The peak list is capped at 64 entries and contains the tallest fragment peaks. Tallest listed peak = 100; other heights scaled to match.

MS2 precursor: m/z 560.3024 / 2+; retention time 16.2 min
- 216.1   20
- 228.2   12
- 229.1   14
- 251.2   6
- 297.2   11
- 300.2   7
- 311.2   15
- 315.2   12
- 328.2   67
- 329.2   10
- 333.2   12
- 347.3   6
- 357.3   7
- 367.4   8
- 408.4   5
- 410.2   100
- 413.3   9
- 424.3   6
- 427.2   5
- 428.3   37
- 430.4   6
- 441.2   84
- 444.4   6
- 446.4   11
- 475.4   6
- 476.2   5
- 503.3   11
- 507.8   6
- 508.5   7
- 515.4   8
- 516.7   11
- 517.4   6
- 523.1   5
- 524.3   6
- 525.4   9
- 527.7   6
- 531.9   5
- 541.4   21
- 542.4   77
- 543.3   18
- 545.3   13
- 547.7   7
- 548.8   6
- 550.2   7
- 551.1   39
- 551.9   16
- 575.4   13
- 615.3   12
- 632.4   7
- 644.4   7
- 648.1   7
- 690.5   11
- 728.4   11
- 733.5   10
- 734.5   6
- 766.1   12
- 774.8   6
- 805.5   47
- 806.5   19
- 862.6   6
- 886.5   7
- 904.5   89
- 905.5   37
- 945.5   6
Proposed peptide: SKVDDVELSK, probability 0.90
Molecular formula: C47H82N12O19; Monoisotopic mass: 1118.5819 Da; Backbone bonds with an ion: 6 of 9
Ion assignments: 347.3: y(3), 575.4: y(5), 690.5: y(6), 805.5: y(7), 904.5: y(8), 216.1: b(2), 315.2: b(3), 430.4: b(4), 545.3: b(5), 644.4: b(6), 297.2: b(3)-H2O, 413.3: b(4)-NH3, 945.5: a(9), 551.1: precursor-H2O++, 806.5: y(7) M+1, 905.5: y(8) M+1

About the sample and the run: The biological source of the sample is Bacillus subtilis subsp. subtilis str. 168. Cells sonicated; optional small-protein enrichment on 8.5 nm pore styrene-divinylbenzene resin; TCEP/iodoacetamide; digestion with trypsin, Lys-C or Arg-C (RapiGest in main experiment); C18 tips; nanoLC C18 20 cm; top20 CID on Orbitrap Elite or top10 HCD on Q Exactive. Conditions of this sample: strain: 168 trp+; material: cells (intracellular proteins); extract: Lys-C digest; method: LTQ Orbitrap Elite, CID. The protease used was trypsin. Peptides were fragmented with CID. MS2 resolution: low (0.5 m/z tolerance).